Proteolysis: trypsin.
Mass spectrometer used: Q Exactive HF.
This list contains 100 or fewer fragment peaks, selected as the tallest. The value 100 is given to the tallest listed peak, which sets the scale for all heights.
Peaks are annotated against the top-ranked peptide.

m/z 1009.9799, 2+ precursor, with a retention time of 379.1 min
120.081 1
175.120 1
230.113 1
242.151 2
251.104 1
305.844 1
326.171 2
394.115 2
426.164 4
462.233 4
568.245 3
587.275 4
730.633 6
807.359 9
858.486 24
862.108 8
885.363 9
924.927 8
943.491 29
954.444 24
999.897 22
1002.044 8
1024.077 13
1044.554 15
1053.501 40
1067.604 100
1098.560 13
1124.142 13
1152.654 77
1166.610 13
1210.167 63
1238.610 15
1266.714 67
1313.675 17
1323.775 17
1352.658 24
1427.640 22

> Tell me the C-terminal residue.
Arginine (R).

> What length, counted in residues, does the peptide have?
A total of 18 residues.

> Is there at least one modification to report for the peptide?
The answer is no.

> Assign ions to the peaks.
1053.501 → y(9)
1352.658 → y(12)
954.444 → y(8)
1166.610 → y(10)
807.359 → y(7)
426.164 → b(3)
462.233 → y(4)
568.245 → b(5)
175.120 → y(1)
120.081 → imm F
251.104 → a(2)

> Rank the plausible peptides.
DYFAAVDAIVFMVDATDR (99%)

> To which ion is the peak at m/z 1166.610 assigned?
m/z 1166.610 is identified as y(10), representing the last 10 residues (IVFMVDATDR), charge 1+.

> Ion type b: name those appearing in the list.
b3 and b5.

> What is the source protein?
Putative small GTP-binding protein sar1 (BN1205_030830, B9PZP3, Toxoplasma gondii), residues 83 to 100.